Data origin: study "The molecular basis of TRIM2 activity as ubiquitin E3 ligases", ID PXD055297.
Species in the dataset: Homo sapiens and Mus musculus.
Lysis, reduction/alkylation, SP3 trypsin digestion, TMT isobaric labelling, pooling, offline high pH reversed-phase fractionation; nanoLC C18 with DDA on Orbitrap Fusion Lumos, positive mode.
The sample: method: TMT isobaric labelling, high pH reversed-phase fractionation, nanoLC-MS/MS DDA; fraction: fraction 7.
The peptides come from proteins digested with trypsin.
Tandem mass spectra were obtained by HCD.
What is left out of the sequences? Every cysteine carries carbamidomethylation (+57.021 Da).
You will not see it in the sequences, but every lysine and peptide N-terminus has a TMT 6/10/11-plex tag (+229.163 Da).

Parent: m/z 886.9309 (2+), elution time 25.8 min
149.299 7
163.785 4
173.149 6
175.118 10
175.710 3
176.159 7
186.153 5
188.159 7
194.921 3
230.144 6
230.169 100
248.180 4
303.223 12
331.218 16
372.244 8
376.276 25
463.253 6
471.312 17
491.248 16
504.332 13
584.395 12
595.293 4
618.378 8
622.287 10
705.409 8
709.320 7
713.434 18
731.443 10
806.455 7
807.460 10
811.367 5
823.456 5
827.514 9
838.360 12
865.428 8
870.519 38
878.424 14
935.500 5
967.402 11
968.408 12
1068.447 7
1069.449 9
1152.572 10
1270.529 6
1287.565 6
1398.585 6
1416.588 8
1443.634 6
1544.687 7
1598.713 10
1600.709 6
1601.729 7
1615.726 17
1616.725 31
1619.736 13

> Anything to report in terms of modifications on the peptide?
No.

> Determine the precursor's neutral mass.
From (m/z − 1.00728) × 2 we get 1771.847 Da.

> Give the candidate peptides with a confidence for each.
1) TCMSEETSNQK [confident]

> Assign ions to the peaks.
230.169 = cleaved tag; 303.223 = a1; 331.218 = b1; 376.276 = y1; 463.253 = a2; 491.248 = b2; 504.332 = y2; 618.378 = y3; 622.287 = b3; 705.409 = y4; 709.320 = b4; 806.455 = y5; 838.360 = b5; 878.424 = parent-17^2+; 935.500 = y6; 967.402 = b6; 968.408 = b6 M+1; 1068.447 = b7; 1069.449 = b7 M+1